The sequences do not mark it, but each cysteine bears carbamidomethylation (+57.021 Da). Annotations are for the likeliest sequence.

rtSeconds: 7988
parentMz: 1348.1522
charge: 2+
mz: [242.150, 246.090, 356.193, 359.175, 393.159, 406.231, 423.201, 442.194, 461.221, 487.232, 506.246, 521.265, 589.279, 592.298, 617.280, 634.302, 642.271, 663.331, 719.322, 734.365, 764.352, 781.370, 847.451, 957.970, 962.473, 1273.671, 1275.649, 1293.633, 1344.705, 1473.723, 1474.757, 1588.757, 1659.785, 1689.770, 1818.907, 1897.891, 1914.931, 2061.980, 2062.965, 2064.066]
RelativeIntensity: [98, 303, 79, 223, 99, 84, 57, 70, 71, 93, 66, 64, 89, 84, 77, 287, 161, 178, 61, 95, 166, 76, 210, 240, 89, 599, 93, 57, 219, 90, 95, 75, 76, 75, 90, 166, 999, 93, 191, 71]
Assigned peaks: y4 (406.231) | y5 (521.265) | y6 (592.298) | y7 (663.331) | y8 (734.365) | y9 (847.451) | y10 (962.473) | y13 (1273.671) | y14 (1344.705) | y15 (1473.723) | y16 (1588.757) | y17 (1659.785) | y20 (1914.931) | y20 2+ (957.970) | y21 (2061.980) | b2 (246.090) | b3 (359.175) | b4 (487.232) | b5 (634.302) | b6 (781.370) | y20-NH3 (1897.891) | b5-NH3 (617.280) | b6-NH3 (764.352) | int IQ (242.150) | int NIQ (356.193) | int QFF (423.201) | int PGTAD (442.194)
Match: MNIQFFPGTADEAPTLDLAAADTTGK (confidence 99%)
Modifications: none | Molecular formula: C118H183N29O41S | Theoretical neutral mass: 2694.2847 Da | Explained intensity: 80% | Backbone bonds with an ion: 17 of 25 | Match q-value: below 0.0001 | Source protein: Putative signal peptide protein containing LysM motif (Bd2473, Q6MKC8) | Protein positions: 192-217 | Species: Bdellovibrio bacteriovorus | Residues whose order the peaks leave open: M1-N2, P7-T9, P14-L16, T23-K26

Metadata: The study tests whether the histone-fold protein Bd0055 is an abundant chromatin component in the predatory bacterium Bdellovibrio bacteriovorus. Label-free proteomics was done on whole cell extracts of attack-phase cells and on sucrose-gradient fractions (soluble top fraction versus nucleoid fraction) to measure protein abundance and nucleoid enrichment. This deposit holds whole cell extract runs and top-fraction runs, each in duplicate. Sample details: organism: Bdellovibrio bacteriovorus; material: cells; extract: whole cell extract; method: Q Exactive, HCD, 120 min gradient. Protein digestion was performed with trypsin. Tandem mass spectra were obtained by HCD.